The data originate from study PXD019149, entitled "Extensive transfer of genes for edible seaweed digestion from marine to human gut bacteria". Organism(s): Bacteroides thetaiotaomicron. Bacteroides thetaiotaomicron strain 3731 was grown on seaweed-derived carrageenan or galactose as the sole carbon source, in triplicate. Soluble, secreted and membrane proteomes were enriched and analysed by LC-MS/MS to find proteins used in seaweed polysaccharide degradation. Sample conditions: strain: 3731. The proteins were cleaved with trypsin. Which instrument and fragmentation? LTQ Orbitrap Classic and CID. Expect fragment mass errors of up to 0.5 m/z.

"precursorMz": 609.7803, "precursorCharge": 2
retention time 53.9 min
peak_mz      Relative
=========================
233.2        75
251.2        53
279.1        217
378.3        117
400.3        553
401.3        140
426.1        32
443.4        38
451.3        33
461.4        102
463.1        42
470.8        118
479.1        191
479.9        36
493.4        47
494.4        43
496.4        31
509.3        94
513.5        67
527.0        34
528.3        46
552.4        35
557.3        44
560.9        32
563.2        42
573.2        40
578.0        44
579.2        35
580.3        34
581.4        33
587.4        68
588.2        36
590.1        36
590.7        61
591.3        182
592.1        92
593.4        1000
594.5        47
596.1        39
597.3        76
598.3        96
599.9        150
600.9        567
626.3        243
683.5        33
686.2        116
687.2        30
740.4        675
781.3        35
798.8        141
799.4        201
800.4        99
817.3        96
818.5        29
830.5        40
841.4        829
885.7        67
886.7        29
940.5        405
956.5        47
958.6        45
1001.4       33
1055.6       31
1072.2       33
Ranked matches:
1) YDVTFPM[Oxidation]MAK | 55%
2) YDVTFPMM[Oxidation]AK | 45%
Fragment assignments under the best match: 496.4 y4, 593.4 y5, 740.4 y6, 841.4 y7, 940.5 y8, 470.8 y8++, 1055.6 y9, 528.3 y9++, 279.1 b2, 378.3 b3, 479.1 b4, 626.3 b5, 1001.4 b8, 461.4 b4-H2O, 251.2 a2, 451.3 a4, 598.3 a5, 600.9 p-H2O++, 594.5 y5 iso1